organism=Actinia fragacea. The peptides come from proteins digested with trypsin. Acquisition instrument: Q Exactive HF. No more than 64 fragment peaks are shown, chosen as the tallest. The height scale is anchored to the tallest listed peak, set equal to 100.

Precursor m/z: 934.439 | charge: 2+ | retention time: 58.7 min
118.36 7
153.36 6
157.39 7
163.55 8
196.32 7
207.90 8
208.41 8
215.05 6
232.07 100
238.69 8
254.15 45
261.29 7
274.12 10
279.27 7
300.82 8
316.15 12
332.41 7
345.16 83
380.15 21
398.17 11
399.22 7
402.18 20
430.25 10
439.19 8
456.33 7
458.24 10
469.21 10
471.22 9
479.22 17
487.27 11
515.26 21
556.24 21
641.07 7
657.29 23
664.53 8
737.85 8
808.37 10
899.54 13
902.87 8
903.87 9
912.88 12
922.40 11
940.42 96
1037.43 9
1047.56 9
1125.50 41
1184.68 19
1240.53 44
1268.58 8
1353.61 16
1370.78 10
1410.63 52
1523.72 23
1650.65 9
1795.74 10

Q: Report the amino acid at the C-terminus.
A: Asparagine [N].

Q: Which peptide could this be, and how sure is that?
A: AC(cam)IIGLDGGAPWTSAGHAN - firm

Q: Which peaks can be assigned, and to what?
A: 232.07 (b2), 940.42 (y9), 345.16 (b3), 1410.63 (y15), 1240.53 (y13), 1125.50 (y12), 657.29 (y7), 1523.72 (y16), 515.26 (b5), 556.24 (y6), 1353.61 (y14), 487.27 (a5), 398.17 (y4), 274.12 (internal C(cam)I), 458.24 (b4), 430.25 (a4), 469.21 (y5), 399.22 (internal IGLD)

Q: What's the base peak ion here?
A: The ion b2 accounts for m/z 232.07: the first 2 residues (AC), charge 1+.

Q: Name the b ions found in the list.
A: b2, b3, b4 and b5.

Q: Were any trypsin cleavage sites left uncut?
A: It has none.